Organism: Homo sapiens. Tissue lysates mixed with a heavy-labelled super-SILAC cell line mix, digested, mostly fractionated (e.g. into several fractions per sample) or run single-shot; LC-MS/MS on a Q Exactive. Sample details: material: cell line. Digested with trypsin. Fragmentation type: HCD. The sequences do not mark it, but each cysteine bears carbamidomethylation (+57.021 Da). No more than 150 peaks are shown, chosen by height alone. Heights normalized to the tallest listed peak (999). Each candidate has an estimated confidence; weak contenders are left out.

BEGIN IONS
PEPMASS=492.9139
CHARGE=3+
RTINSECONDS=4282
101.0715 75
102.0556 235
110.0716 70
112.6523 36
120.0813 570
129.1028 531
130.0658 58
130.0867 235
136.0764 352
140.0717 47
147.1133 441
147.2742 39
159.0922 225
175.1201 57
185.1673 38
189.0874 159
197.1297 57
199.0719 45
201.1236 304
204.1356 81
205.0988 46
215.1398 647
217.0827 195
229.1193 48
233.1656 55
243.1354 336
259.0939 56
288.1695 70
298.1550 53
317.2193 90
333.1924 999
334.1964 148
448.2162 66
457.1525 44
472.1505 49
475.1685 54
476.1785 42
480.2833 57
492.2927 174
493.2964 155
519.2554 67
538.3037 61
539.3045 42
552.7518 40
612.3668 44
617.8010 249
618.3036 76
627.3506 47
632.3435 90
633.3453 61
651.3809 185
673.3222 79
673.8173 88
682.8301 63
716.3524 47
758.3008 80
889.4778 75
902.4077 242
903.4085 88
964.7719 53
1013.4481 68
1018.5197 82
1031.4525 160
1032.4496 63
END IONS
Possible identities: {"LESEEEKLADWK": 0.99}
Monoisotopic mass: 1475.7144 Da | Mass error: +3.7 ppm | Share of listed intensity explained: 56% | Species: Homo sapiens | Observed mass: 1475.720 Da
Fragment ions: 102.0556 -> imm. E; 129.1028 -> y1-18; 130.0867 -> y1-17; 147.1133 -> y1; 159.0922 -> imm. W; 189.0874 -> internal ES-28; 199.0719 -> internal ES-18; 215.1398 -> a2; 217.0827 -> internal ES; 243.1354 -> b2; 259.0939 -> internal EE; 333.1924 -> y2; 334.1964 -> y2 13C; 448.2162 -> y3; 475.1685 -> internal ESEE; 519.2554 -> y4; 617.8010 -> y10^2+; 618.3036 -> y10^2+ 13C; 632.3435 -> y5; 633.3453 -> y5 13C; 673.3222 -> y11-18^2+; 889.4778 -> y7; 1018.5197 -> y8